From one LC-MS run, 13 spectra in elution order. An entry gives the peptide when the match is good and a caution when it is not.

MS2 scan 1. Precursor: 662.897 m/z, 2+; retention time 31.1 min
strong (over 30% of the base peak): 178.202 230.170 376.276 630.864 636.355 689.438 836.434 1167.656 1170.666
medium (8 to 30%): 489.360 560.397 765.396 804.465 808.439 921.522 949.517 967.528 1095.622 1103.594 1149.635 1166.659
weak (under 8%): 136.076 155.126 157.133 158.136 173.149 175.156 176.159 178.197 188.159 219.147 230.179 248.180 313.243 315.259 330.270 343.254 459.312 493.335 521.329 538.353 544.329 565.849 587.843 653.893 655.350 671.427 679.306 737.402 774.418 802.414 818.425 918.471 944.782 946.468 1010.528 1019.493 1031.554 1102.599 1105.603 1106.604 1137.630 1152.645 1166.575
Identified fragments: 376.276 is y1, 489.360 is y2, 560.397 is y3, 689.438 is y4, 804.465 is y5, 967.528 is y6, 521.329 is b2, 636.355 is b3, 765.396 is b4, 836.434 is b5, 949.517 is b6, 671.427 is y4-H2O, 818.425 is b5-H2O, 330.270 is a1, 493.335 is a2, 737.402 is a4, 808.439 is a5, 921.522 is a6, 653.893 is precursor-H2O^2+, 136.076 is immonium Y, 230.170 is tag ion
Putative peptide: K(+229.16)YDEAIK(+229.16) (weak) / (+229.16)-KYDEAIK(+229.16) (very weak)

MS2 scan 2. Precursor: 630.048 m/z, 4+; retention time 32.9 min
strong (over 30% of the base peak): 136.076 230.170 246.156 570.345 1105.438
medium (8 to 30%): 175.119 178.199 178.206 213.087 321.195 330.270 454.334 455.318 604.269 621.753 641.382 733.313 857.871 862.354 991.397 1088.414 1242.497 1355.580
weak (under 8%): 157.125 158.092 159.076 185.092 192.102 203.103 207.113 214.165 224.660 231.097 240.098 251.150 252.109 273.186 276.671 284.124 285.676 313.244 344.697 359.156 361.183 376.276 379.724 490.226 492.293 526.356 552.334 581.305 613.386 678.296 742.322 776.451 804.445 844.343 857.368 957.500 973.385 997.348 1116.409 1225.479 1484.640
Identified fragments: 175.119 is y1, 246.156 is y2, 361.183 is y3, 490.226 is y4, 604.269 is y5, 733.313 is y6, 862.354 is y7, 991.397 is y8, 1105.438 is y9, 1242.497 is y10, 621.753 is y10^2+, 1355.580 is y11, 678.296 is y11^2+, 742.322 is y12^2+, 857.368 is y14^2+, 455.318 is b2, 570.345 is b3, 285.676 is b3^2+, 641.382 is b4, 321.195 is b4^2+, 804.445 is b5, 158.092 is y1-NH3, 844.343 is y7-H2O, 973.385 is y8-H2O, 1088.414 is y9-NH3, 1225.479 is y10-NH3, 552.334 is b3-H2O, 276.671 is b3-H2O^2+, 330.270 is a1, 613.386 is a4, 776.451 is a5, 185.092 is int. PD-CO, 203.103 is int. TE-CO, 213.087 is int. PD, 231.097 is int. TE, 251.150 is int. LH, 252.109 is int. HN, 284.124 is int. PDA, 359.156 is int. TEQ, 136.076 is immonium Y, 230.170 is tag ion, 857.871 is y14^2+ isotope
Putative peptide: K(+229.16)PDAYTEQLHNEEENEDAR (strong) / (+229.16)-KPDAYTEQLHNEEENEDAR (very weak)
Backbone bonds with an ion: 16 of 18; Source protein: Proton-transporting V-type ATPase complex assembly regulator TMEM9 (Tmem9, Q9CR23)

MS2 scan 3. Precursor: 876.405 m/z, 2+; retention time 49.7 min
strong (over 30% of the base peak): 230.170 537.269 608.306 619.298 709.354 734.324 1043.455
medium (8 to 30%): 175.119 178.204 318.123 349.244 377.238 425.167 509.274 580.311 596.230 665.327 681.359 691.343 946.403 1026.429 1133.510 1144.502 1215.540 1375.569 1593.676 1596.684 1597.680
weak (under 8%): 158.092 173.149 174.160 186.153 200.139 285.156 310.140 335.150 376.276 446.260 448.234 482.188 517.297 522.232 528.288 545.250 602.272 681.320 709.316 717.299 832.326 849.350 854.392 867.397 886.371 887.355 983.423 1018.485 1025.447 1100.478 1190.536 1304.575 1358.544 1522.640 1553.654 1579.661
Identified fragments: 175.119 is y1, 335.150 is y2, 448.234 is y3, 619.298 is y5, 734.324 is y6, 849.350 is y7, 946.403 is y8, 1043.455 is y9, 522.232 is y9^2+, 1144.502 is y10, 1215.540 is y11, 1375.569 is y12, 377.238 is b1, 537.269 is b2, 608.306 is b3, 709.354 is b4, 1018.485 is b7, 1133.510 is b8, 1190.536 is b9, 1304.575 is b10, 158.092 is y1-NH3, 318.123 is y2-NH3, 545.250 is y4-NH3, 602.272 is y5-NH3, 717.299 is y6-NH3, 832.326 is y7-NH3, 1025.447 is y9-H2O, 1026.429 is y9-NH3, 1358.544 is y12-NH3, 691.343 is b4-H2O, 349.244 is a1, 509.274 is a2, 580.311 is a3, 681.359 is a4, 867.397 is precursor-H2O^2+, 285.156 is int. GNL, 310.140 is int. PPD, 425.167 is int. PPDD, 482.188 is int. PPDDG, 596.230 is int. PPDDGN, 230.170 is tag ion
Putative peptide: (+229.16)-FC(+57.02)ATPPDDGNLC(+57.02)R (very strong)
Backbone bonds with an ion: 12 of 12; Source protein: Sorbitol dehydrogenase (Sord, Q64442); Specificity: one end was not made by the enzyme

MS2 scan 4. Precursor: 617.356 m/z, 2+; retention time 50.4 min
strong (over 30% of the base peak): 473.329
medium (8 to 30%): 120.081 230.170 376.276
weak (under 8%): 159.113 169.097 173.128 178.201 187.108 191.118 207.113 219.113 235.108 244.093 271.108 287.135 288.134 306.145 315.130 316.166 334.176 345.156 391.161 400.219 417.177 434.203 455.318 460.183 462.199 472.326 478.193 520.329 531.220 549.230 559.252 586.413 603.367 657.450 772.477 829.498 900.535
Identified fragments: 376.276 is y1, 473.329 is y2, 586.413 is y3, 657.450 is y4, 772.477 is y5, 829.498 is y6, 900.535 is y7, 187.108 is b2, 334.176 is b3, 455.318 is y2-H2O, 169.097 is b2-H2O, 316.166 is b3-H2O, 559.252 is b6-H2O, 159.113 is a2, 191.118 is int. FA-CO, 207.113 is int. SF-CO, 219.113 is int. FA, 235.108 is int. SF, 244.093 is int. AGD, 288.134 is int. SFA-H2O, 306.145 is int. SFA, 315.130 is int. AGDA, 391.161 is int. FAGD, 120.081 is immonium F, 230.170 is tag ion
Putative peptide: VSFAGDAIPK(+229.16) (very strong)
Backbone bonds with an ion: 8 of 9; Source protein: Filamin-B (Flnb, Q80X90)

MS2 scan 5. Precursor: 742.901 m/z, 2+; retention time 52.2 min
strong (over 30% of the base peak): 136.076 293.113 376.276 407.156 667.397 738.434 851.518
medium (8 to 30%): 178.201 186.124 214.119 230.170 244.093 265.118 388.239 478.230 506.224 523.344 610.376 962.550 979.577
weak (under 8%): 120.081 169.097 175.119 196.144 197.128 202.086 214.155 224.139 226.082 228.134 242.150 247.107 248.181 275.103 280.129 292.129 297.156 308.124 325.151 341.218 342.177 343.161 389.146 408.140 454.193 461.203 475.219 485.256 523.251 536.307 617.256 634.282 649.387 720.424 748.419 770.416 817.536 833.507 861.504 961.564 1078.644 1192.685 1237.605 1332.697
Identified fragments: 376.276 is y1, 523.344 is y2, 610.376 is y3, 667.397 is y4, 738.434 is y5, 851.518 is y6, 979.577 is y7, 1078.644 is y8, 1192.685 is y9, 293.113 is b2, 407.156 is b3, 506.224 is b4, 634.282 is b5, 649.387 is y4-H2O, 720.424 is y5-H2O, 833.507 is y6-H2O, 961.564 is y7-H2O, 962.550 is y7-NH3, 275.103 is b2-H2O, 389.146 is b3-H2O, 617.256 is b5-NH3, 265.118 is a2, 478.230 is a4, 186.124 is int. NV-CO, 214.119 is int. NV, 214.155 is int. QI-CO, 226.082 is int. EN-H2O, 228.134 is int. VQ, 242.150 is int. QI, 244.093 is int. EN, 292.129 is int. GSF, 325.151 is int. ENV-H2O, 341.218 is int. VQI, 342.177 is int. NVQ, 343.161 is int. ENV, 120.081 is immonium F, 136.076 is immonium Y, 230.170 is tag ion
Putative peptide: YENVQIAGSFK(+229.16) (very strong)
Backbone bonds with an ion: 9 of 10; Source protein: Serine dehydratase-like (Sdsl, Q8R238)

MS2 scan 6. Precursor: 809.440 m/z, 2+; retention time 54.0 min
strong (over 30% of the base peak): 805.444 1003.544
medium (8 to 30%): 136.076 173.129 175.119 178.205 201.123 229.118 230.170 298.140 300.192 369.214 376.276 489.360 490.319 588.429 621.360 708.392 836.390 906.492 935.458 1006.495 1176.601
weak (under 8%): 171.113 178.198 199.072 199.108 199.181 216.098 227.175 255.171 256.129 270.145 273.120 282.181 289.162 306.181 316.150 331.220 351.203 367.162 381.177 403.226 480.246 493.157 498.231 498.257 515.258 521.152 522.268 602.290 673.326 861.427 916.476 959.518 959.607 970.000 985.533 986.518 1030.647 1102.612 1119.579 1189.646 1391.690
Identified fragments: 376.276 is y1, 490.319 is y2, 621.360 is y3, 708.392 is y4, 805.444 is y5, 906.492 is y6, 1003.544 is y7, 1102.612 is y8, 1189.646 is y9, 201.123 is b2, 300.192 is b3, 985.533 is y7-H2O, 986.518 is y7-NH3, 282.181 is b3-H2O, 498.257 is b5-H2O, 173.129 is a2, 171.113 is int. PT-CO, 199.108 is int. PT, 229.118 is int. VE, 298.140 is int. VES-H2O, 316.150 is int. VES, 230.170 is tag ion
Putative peptide: SLVESVPTPSMNK(+229.16) (very strong)
Backbone bonds with an ion: 11 of 12; Source protein: Inorganic pyrophosphatase 2, mitochondrial (Ppa2, Q91VM9)

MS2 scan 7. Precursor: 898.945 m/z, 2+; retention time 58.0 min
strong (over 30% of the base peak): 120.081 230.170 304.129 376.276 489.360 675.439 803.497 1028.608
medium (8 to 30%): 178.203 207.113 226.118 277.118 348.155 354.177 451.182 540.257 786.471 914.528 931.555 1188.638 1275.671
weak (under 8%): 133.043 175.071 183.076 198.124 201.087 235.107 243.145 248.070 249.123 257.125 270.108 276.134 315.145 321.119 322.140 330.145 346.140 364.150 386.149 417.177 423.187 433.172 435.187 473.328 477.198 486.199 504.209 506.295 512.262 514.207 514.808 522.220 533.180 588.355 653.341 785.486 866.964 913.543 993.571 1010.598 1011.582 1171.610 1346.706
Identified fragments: 376.276 is y1, 489.360 is y2, 675.439 is y3, 803.497 is y4, 931.555 is y5, 1028.608 is y6, 514.808 is y6^2+, 1188.638 is y7, 1275.671 is y8, 1346.706 is y9, 175.071 is b2, 322.140 is b3, 451.182 is b4, 522.220 is b5, 785.486 is y4-H2O, 786.471 is y4-NH3, 914.528 is y5-NH3, 1011.582 is y6-NH3, 506.295 is y6-NH3^2+, 1171.610 is y7-NH3, 304.129 is b3-H2O, 433.172 is b4-H2O, 504.209 is b5-H2O, 423.187 is a4, 183.076 is int. EA-H2O, 198.124 is int. PQ-CO, 201.087 is int. EA, 207.113 is int. SF-CO, 226.118 is int. PQ, 235.107 is int. SF, 248.070 is int. SC(+57.02), 249.123 is int. FE-CO, 257.125 is int. QQ, 277.118 is int. FE, 315.145 is int. QW, 330.145 is int. FEA-H2O, 346.140 is int. SFE-H2O, 348.155 is int. FEA, 354.177 is int. PQQ, 364.150 is int. SFE, 386.149 is int. C(+57.02)PQ, 435.187 is int. SFEA, 514.207 is int. C(+57.02)PQQ, 540.257 is int. PQQW, 653.341 is int. PQQWI, 120.081 is immonium F, 133.043 is immonium C(cam), 230.170 is tag ion
Putative peptide: SSFEASC(+57.02)PQQWIK(+229.16) (very strong)
Backbone bonds with an ion: 11 of 12; Source protein: Cytochrome c oxidase assembly factor 6 homolog (Coa6, Q8BGD8)

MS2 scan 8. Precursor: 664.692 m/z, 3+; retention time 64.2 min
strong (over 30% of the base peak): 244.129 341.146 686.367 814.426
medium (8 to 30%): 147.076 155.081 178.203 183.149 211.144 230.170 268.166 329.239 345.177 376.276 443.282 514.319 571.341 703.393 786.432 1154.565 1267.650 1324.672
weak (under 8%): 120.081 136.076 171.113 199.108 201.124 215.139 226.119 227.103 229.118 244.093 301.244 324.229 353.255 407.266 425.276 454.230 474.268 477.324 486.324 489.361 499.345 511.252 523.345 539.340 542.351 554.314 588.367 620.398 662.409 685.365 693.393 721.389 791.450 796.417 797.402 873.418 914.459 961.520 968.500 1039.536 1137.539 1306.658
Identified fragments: 147.076 is y1, 244.129 is y2, 345.177 is y3, 329.239 is b1, 443.282 is b2, 514.319 is b3, 571.341 is b4, 686.367 is b5, 814.426 is b6, 968.500 is b8, 1039.536 is b9, 1154.565 is b10, 1267.650 is b11, 1324.672 is b12, 226.119 is y2-H2O, 227.103 is y2-NH3, 425.276 is b2-H2O, 554.314 is b4-NH3, 796.417 is b6-H2O, 797.402 is b6-NH3, 1137.539 is b10-NH3, 1306.658 is b12-H2O, 301.244 is a1, 486.324 is a3, 786.432 is a6, 155.081 is int. PG, 171.113 is int. LG, 183.149 is int. PL-CO, 199.108 is int. TP, 201.124 is int. DL-CO, 211.144 is int. PL, 215.139 is int. IT, 229.118 is int. DL, 244.093 is int. DQ, 268.166 is int. LGP, 324.229 is int. PLI, 341.146 is int. DQP, 454.230 is int. PGADL, 511.252 is int. PGADLG, 230.170 is tag ion
Putative peptide: (+229.16)-VNAGDQPGADLGPLITPQ (very strong)
Backbone bonds with an ion: 14 of 17; Source protein: Methylmalonate-semialdehyde/malonate-semialdehyde dehydrogenase [acylating], mitochondrial (Aldh6a1, Q9EQ20); Specificity: one end was not made by the enzyme

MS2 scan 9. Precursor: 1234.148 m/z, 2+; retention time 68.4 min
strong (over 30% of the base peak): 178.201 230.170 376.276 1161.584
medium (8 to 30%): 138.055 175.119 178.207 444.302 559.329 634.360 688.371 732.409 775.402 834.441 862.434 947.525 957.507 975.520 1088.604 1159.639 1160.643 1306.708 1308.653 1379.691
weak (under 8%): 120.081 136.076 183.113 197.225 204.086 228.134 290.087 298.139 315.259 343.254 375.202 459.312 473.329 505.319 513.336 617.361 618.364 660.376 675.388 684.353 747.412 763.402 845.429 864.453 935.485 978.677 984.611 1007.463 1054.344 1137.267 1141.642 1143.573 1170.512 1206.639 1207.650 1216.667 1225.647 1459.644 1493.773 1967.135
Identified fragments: 376.276 is y1, 505.319 is y2, 634.360 is y3, 763.402 is y4, 864.453 is y5, 935.485 is y6, 1161.584 is y8, 1308.653 is y9, 1379.691 is y10, 343.254 is b1, 444.302 is b2, 559.329 is b3, 688.371 is b4, 775.402 is b5, 862.434 is b6, 975.520 is b7, 1088.604 is b8, 1159.639 is b9, 1306.708 is b10, 1143.573 is y8-H2O, 957.507 is b7-H2O, 315.259 is a1, 660.376 is a4, 747.412 is a5, 834.441 is a6, 947.525 is a7, 298.139 is int. PEA, 120.081 is immonium F, 230.170 is tag ion, 1160.643 is b9 isotope
Putative peptide: (+229.16)-LTDESSLLAFPEATEEEK(+229.16) (very strong)
Backbone bonds with an ion: 16 of 17; Specificity: one end was not made by the enzyme

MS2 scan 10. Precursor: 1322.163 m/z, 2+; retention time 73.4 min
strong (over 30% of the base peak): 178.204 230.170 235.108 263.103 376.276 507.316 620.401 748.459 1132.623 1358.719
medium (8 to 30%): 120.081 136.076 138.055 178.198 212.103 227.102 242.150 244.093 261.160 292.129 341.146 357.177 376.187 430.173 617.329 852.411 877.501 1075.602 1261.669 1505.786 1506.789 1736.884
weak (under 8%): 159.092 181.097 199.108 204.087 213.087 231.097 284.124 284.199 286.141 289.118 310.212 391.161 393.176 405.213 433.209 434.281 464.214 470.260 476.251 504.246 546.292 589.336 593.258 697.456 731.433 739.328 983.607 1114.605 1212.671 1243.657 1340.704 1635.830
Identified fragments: 376.276 is y1, 507.316 is y2, 620.401 is y3, 748.459 is y4, 877.501 is y5, 1075.602 is y7, 1132.623 is y8, 1261.669 is y9, 1358.719 is y10, 1505.786 is y11, 263.103 is b2, 376.187 is b3, 546.292 is b5, 617.329 is b6, 731.433 is y4-NH3, 1114.605 is y8-H2O, 1243.657 is y9-H2O, 1340.704 is y10-H2O, 235.108 is a2, 589.336 is a6, 181.097 is int. PT-H2O, 199.108 is int. PT, 213.087 is int. TE-H2O, 227.102 is int. PE, 231.097 is int. TE, 242.150 is int. QL, 261.160 is int. FL, 284.124 is int. PEG, 284.199 is int. LLG, 292.129 is int. YQ, 393.176 is int. YQT, 405.213 is int. LGAY, 464.214 is int. AYQT, 120.081 is immonium F, 136.076 is immonium Y, 230.170 is tag ion, 1506.789 is y11 isotope
Putative peptide: DFLLGAYQTEFPEGPTEQLMK(+229.16) (very strong)
Backbone bonds with an ion: 14 of 20; Source protein: Bifunctional epoxide hydrolase 2 (Ephx2, P34914)

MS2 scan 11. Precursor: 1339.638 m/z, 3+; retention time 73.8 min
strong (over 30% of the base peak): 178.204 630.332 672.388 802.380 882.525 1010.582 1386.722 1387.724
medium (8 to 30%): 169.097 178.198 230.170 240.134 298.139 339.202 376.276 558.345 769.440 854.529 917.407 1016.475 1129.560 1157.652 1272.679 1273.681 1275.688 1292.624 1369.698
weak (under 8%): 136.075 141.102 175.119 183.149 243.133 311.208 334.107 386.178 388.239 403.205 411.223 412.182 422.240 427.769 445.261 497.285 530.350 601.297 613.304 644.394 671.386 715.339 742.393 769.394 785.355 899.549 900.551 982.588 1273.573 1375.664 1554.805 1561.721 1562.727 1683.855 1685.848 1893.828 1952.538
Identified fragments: 175.119 is y1, 403.205 is y3, 630.332 is y6, 802.380 is y8, 917.407 is y9, 1016.475 is y10, 1129.560 is y11, 1292.624 is y12, 388.239 is b2, 445.261 is b3, 558.345 is b4, 672.388 is b5, 769.440 is b6, 882.525 is b7, 1010.582 is b8, 1157.652 is b9, 1272.679 is b10, 1386.722 is b11, 1554.805 is b13, 1683.855 is b14, 386.178 is y3-NH3, 613.304 is y6-NH3, 785.355 is y8-NH3, 1375.664 is y13-CH4SO, 1561.721 is y15-CH4SO, 1369.698 is b11-NH3, 530.350 is a4, 644.394 is a5, 854.529 is a7, 982.588 is a8, 141.102 is int. PA-CO, 169.097 is int. PA, 243.133 is int. EL, 298.139 is int. PAE, 334.107 is int. GEM(+15.99), 339.202 is int. PLQ, 411.223 is int. PAEL, 412.182 is int. NPAE, 601.297 is int. PLQFD, 715.339 is int. PLQFDN, 136.075 is immonium Y, 230.170 is tag ion, 1273.681 is b10 isotope, 1387.724 is b11 isotope, 1562.727 is y15-CH4SO isotope
Putative peptide: (+229.16)-GTGLNPLQFDNPAELYVDDTGEM(+15.99)YIVDGDGGLNNR picked at isotope +2 (very strong)
Backbone bonds with an ion: 20 of 34; Source protein: NHL repeat-containing protein 3 (Nhlrc3, Q8CCH2)

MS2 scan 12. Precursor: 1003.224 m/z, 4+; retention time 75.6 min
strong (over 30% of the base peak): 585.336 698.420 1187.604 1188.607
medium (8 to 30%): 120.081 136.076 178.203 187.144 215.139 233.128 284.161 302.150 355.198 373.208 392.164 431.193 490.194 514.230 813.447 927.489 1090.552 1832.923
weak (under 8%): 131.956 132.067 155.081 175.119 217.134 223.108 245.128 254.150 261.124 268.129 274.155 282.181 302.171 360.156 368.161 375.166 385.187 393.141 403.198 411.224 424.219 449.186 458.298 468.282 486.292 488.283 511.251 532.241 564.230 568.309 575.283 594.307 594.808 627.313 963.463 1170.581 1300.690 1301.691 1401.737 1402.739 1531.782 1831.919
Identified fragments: 175.119 is y1, 488.283 is y4, 585.336 is y5, 698.420 is y6, 813.447 is y7, 927.489 is y8, 1090.552 is y9, 1187.604 is y10, 594.307 is y10^2+, 1300.690 is y11, 1401.737 is y12, 1831.919 is y16, 215.139 is b2, 302.171 is b3, 373.208 is b4, 486.292 is b5, 963.463 is b10, 568.309 is y5-NH3, 1170.581 is y10-NH3, 284.161 is b3-H2O, 355.198 is b4-H2O, 468.282 is b5-H2O, 187.144 is a2, 458.298 is a5, 155.081 is int. GP, 217.134 is int. PF-CO, 233.128 is int. PY-CO, 245.128 is int. PF, 261.124 is int. PY, 282.181 is int. LPA, 302.150 is int. FGP, 375.166 is int. PYN, 392.164 is int. PFM(+15.99), 393.141 is int. YND, 411.224 is int. PALE, 431.193 is int. PGFE, 449.186 is int. GPFM(+15.99), 490.194 is int. PYND, 532.241 is int. PGFET, 564.230 is int. PTSYD, 120.081 is immonium F, 136.076 is immonium Y, 594.808 is y10^2+ isotope, 1188.607 is y10 isotope, 1301.691 is y11 isotope, 1402.739 is y12 isotope, 1832.923 is y16 isotope
Putative peptide: TLSAISSSTDPTSYDGFGPFM(+15.99)PGFETIPYNDLPALER (moderate)

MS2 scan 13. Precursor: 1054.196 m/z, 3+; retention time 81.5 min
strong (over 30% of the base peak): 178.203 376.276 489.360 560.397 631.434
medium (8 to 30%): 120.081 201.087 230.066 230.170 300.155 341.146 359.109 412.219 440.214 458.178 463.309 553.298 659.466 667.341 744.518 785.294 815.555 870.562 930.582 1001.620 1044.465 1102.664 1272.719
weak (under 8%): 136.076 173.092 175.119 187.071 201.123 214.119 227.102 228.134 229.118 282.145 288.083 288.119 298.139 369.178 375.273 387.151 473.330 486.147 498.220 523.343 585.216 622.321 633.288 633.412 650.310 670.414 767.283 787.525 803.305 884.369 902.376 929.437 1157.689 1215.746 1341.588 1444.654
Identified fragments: 376.276 is y1, 489.360 is y2, 560.397 is y3, 631.434 is y4, 744.518 is y5, 815.555 is y6, 930.582 is y7, 1001.620 is y8, 1102.664 is y9, 1215.746 is y10, 201.087 is b2, 300.155 is b3, 803.305 is b8, 902.376 is b9, 1341.588 is b13, 282.145 is b3-H2O, 785.294 is b8-H2O, 884.369 is b9-H2O, 173.092 is a2, 187.071 is int. AD, 201.123 is int. DL-CO, 214.119 is int. NV, 227.102 is int. PE, 228.134 is int. LN, 229.118 is int. DL, 288.083 is int. GDD, 288.119 is int. TAD, 341.146 is int. PEN, 387.151 is int. VGDD, 440.214 is int. VPEN, 553.298 is int. PENVL, 667.341 is int. PENVLN, 120.081 is immonium F, 230.170 is tag ion
Putative peptide: EAVGDDESVPENVLNFDDLTADALAALK(+229.16) (very strong)
Backbone bonds with an ion: 15 of 27; Source protein: Serine--tRNA ligase, cytoplasmic (Sars1, P26638)

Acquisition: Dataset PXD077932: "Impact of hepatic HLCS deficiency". The origin of the sample is Mus musculus. The sample: run type: fraction series; material: liver; genotype: Hlcs floxed; time: 24 h fasted; tmt mix: eGFP-injected control and iCre-injected Hlcs liver knockout; fraction: 15. Proteins were digested with trypsin. The mass spectrometer used was Orbitrap Fusion Lumos, with HCD as the fragmentation method.